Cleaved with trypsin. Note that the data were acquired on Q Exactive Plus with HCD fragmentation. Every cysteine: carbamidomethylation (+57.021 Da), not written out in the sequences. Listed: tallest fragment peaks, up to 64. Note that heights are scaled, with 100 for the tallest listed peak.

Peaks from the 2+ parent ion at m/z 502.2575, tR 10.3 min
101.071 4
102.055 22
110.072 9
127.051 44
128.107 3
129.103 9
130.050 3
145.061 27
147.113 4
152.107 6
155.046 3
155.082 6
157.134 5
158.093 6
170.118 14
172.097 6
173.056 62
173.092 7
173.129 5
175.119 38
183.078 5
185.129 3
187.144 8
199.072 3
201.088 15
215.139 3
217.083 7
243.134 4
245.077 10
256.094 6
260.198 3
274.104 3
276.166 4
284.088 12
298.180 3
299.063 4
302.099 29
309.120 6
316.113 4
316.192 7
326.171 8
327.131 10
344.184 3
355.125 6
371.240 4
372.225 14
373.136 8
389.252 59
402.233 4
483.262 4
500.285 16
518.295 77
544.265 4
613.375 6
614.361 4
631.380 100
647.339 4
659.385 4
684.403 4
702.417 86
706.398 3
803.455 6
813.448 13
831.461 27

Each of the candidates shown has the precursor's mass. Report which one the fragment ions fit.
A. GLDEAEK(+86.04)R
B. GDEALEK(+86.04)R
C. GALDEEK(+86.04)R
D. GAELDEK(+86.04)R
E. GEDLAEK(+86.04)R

Answer: B, GDEALEK(+86.04)R. Ion matches (b and y): 3 for A, 10 for B, 4 for C, 3 for D and 5 for E.

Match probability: 90%
Peak identities: 631.380 -> y4 | 702.417 -> y5 | 518.295 -> y3 | 173.056 -> b2 | 389.252 -> y2 | 175.119 -> y1 | 302.099 -> b3 | 831.461 -> y6 | 145.061 -> a2 | 102.055 -> imm. E | 500.285 -> y3-H2O | 201.088 -> internal-EA | 372.225 -> y2-NH3 | 813.448 -> y6-H2O | 284.088 -> b3-H2O | 245.077 -> internal-DE | 373.136 -> b4 | 326.171 -> internal-EK(+86.04)-H2O | 316.192 -> y4^2+ | 173.092 -> internal-EA-CO | 217.083 -> internal-DE-CO | 158.093 -> y1-NH3 | 613.375 -> y4-H2O | 355.125 -> b4-H2O | 183.078 -> internal-EA-H2O | 157.134 -> internal-AL-CO | 243.134 -> internal-LE | 316.113 -> internal-DEA | 684.403 -> y5-H2O | 371.240 -> y2-H2O | 344.184 -> internal-EK(+86.04) | 215.139 -> internal-LE-CO | 274.104 -> a3 | 185.129 -> internal-AL | 155.046 -> b2-H2O